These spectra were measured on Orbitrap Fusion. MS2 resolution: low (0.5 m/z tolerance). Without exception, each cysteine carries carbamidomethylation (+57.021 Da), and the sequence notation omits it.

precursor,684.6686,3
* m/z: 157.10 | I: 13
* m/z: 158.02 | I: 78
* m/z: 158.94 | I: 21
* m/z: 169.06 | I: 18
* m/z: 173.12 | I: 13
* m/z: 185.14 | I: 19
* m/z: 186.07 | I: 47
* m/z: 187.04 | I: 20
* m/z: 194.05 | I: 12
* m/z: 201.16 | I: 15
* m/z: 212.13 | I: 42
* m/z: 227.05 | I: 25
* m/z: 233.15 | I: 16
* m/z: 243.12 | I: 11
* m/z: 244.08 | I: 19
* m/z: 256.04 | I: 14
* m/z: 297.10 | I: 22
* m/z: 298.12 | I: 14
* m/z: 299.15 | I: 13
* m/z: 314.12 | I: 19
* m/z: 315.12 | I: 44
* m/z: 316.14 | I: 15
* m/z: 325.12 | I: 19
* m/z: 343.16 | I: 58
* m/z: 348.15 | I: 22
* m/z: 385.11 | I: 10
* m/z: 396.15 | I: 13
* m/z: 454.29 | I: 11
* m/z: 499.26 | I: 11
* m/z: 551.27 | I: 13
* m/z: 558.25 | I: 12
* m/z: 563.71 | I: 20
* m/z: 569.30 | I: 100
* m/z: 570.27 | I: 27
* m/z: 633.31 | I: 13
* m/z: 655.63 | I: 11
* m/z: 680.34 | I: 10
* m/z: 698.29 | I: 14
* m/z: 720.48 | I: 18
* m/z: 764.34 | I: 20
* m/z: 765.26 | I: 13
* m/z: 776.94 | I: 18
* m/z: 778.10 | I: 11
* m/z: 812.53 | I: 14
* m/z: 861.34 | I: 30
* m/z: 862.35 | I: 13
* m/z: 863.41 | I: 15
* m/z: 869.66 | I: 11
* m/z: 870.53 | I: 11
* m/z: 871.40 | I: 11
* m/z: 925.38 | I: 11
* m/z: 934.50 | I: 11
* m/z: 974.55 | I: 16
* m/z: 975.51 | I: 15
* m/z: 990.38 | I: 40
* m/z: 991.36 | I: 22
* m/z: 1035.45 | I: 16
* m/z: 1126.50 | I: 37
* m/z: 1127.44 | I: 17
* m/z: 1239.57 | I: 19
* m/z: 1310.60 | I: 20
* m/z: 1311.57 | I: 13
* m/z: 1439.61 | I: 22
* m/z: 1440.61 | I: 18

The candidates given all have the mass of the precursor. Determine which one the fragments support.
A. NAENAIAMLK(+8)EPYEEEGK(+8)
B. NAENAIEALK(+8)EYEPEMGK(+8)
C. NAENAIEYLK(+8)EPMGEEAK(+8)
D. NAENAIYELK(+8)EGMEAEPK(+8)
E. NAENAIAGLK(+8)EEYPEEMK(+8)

Option B.

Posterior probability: 0.99
Fragment annotation: 158.02 (a2), 169.06 (b2-NH3), 186.07 (b2), 194.05 (y2-H2O), 212.13 (y2), 297.10 (b3-H2O), 315.12 (b3), 325.12 (y3-H2O), 343.16 (y3), 551.27 (y5-H2O), 563.71 (y9++), 569.30 (y5), 570.27 (y5 isotope), 698.29 (y6), 720.48 (y12++), 776.94 (y13++), 812.53 (y14++), 861.34 (y7), 862.35 (y7 isotope), 869.66 (y15++), 990.38 (y8), 991.36 (y8 isotope), 1126.50 (y9), 1127.44 (y9 isotope), 1239.57 (y10), 1310.60 (y11), 1311.57 (y11 isotope), 1439.61 (y12), 1440.61 (y12 isotope)